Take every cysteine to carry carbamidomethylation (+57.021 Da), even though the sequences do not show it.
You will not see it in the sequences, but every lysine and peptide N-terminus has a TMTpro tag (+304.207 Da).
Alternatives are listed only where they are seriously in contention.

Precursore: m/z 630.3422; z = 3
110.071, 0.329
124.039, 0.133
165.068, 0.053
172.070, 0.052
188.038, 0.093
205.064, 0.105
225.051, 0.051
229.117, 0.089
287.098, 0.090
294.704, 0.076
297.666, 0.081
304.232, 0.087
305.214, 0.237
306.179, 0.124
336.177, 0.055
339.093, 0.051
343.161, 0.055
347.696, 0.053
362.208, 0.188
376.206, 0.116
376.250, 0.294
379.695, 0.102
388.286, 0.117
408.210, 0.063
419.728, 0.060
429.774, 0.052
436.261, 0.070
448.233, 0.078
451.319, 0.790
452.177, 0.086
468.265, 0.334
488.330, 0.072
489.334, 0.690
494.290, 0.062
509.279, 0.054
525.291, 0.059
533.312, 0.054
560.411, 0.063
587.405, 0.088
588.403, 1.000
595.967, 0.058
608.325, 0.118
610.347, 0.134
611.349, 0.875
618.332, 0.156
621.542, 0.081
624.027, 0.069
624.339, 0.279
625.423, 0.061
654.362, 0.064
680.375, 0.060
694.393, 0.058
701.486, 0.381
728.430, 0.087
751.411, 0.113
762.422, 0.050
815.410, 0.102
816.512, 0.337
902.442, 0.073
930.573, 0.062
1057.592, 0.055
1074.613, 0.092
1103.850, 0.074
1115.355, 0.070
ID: ALVIDNGSGM(+15.99)CK
Confidence: near certain, 99%
Runners-up: none in contention
Mods: oxidation on M10
Chemical formula: C67[13C]14H139N17[15N]4O25S2
Monoisotopic mass: 1888.0044 Da
Precursor error: +0.2 ppm
Matched intensity: 64%
Bond coverage: 10 of 11
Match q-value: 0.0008
Protein match: Actin, cytoplasmic 2 (ACTG1, P63261)
Residues: 7-18
Order taken from the database: N6-G7
Fragment ions: 451.319 y1 | 611.349 y2 | 306.179 y2^2 | 379.695 y3^2 | 815.410 y4 | 408.210 y4^2 | 902.442 y5 | 376.250 b1 | 489.334 b2 | 588.403 b3 | 701.486 b4 | 816.512 b5 | 1074.613 b8 | 297.666 y2-NH3^2 | 347.696 y3-CH4SO^2 | 751.411 y4-CH4SO | 376.206 y4-CH4SO^2 | 1057.592 b8-NH3 | 560.411 a3 | 624.339 p-H2O^3 | 172.070 int. NG | 205.064 int. GM(+15.99) | 229.117 int. ID | 287.098 int. DNG | 343.161 int. IDN | 305.214 cleaved tag

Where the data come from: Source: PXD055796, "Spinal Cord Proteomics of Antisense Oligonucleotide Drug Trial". The biological material was derived from Homo sapiens. Peptides were generated by digestion with trypsin. For these measurements the instrument was Orbitrap Astral and fragmentation was done by HCD.